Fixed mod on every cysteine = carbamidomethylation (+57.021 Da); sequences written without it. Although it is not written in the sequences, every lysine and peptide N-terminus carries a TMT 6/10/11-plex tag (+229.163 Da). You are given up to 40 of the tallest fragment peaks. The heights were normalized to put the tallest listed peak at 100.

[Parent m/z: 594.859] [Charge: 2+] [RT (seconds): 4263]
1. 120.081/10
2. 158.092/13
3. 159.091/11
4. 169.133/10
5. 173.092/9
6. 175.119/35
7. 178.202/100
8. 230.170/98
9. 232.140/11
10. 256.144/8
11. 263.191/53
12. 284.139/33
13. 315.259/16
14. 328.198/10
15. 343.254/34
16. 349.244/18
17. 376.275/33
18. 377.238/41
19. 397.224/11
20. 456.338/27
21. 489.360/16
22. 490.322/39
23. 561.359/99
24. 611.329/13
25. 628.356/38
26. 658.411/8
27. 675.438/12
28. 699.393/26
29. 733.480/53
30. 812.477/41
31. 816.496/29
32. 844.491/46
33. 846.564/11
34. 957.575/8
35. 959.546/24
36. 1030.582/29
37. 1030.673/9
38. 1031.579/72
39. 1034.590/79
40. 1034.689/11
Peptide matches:
#1 FLAPWIGR (confidence 99%)
Mods: only the fixed ones; Molecular formula: C56[13C]4H90N13[15N]O11; Monoisotopic mass: 1187.7018 Da; Matched intensity: 49%; Backbone bonds with an ion: 7 of 7; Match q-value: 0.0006; Observed mass: 1187.703 Da; Residues the ladder does not order: none
Peak assignments: F immonium at 120.081; y1-NH3+ at 158.092; W immonium at 159.091; y1+ at 175.119; intact tag at 230.170; y2+ at 232.140; y3-NH3+ at 328.198; a1+ at 349.244; b1+ at 377.238; int PWI at 397.224; b2+ at 490.322; b3+ at 561.359; y5-NH3+ at 611.329; y5+ at 628.356; b4+ at 658.411; y6+ at 699.393; y7+ at 812.477; a5+ at 816.496; b5+ at 844.491; b6+ at 957.575

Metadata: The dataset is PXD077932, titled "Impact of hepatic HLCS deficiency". The sample material stems from Mus musculus. enzyme=trypsin. Instrument: Orbitrap Fusion Lumos (fragmentation by HCD).